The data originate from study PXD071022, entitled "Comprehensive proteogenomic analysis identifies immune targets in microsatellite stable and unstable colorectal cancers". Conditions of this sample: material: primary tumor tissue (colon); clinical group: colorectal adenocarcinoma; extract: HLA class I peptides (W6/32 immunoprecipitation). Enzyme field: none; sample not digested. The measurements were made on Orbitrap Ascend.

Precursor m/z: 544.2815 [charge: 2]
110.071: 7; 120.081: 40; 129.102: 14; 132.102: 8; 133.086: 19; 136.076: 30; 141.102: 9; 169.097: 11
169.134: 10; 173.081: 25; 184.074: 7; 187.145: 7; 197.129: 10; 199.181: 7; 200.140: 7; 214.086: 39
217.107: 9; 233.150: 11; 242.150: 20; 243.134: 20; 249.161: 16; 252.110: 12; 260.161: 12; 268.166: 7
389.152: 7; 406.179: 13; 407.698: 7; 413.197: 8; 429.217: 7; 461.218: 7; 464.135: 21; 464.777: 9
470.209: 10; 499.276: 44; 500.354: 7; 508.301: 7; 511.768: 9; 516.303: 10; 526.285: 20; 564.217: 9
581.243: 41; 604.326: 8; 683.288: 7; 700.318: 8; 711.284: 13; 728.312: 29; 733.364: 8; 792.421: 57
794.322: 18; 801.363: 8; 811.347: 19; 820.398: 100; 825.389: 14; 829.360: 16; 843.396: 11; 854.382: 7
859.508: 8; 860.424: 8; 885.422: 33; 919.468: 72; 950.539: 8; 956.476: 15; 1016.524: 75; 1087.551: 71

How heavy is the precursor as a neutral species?
1086.548 Da; that is (m/z − 1.00728) times 2.

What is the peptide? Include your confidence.
1. APVSERMNAL, secure, 99%

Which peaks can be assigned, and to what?
mz,ion
132.10,y1
604.33,y5
733.36,y6
820.40,y7
919.47,y8
1016.52,y9
169.10,b2
268.17,b3
885.42,b8
956.48,b9
141.10,a2
1087.55,p

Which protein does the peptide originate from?
Transmembrane protein 35B (TMEM35B, Q8NCS4), residues 30 to 39.

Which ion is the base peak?
Peak at m/z 820.398, assigned y7: the last 7 residues (SERMNAL), charge 1+.